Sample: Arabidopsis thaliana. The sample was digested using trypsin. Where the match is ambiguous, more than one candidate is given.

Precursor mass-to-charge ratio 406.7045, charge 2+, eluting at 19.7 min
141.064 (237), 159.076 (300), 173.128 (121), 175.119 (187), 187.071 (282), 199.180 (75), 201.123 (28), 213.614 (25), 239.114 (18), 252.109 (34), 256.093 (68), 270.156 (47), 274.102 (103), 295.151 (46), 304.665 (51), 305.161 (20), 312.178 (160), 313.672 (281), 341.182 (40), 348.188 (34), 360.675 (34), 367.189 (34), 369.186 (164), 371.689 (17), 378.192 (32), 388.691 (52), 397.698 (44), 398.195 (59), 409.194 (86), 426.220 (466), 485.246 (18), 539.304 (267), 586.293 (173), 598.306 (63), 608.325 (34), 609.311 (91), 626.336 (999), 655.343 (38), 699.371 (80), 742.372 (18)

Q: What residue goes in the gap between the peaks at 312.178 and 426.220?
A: Observed 114.042, residue mass 114.043, matched to asparagine (N).

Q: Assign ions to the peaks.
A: 175.119 -> y1, 312.178 -> y2, 426.220 -> y3, 539.304 -> y4, 270.156 -> y4++, 626.336 -> y5, 313.672 -> y5++, 378.192 -> y6++, 187.071 -> b2, 274.102 -> b3, 295.151 -> y2-NH3, 409.194 -> y3-NH3, 608.325 -> y5-H2O, 609.311 -> y5-NH3, 304.665 -> y5-H2O++, 305.161 -> y5-NH3++, 369.186 -> y6-H2O++, 256.093 -> b3-H2O, 159.076 -> a2, 397.698 -> precursor-H2O++, 173.128 -> int. SL-CO, 201.123 -> int. SL, 252.109 -> int. NH

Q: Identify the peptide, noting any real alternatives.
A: GESLNHR (confidence 99%)

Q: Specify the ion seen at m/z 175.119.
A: The peak at m/z 175.119 is the ion y1, which here means the last residue (R), charge 1+.

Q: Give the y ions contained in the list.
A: y1, y2, y3, y4, y5 and y6.

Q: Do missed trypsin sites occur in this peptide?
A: Zero.

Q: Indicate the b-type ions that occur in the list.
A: b2 and b3.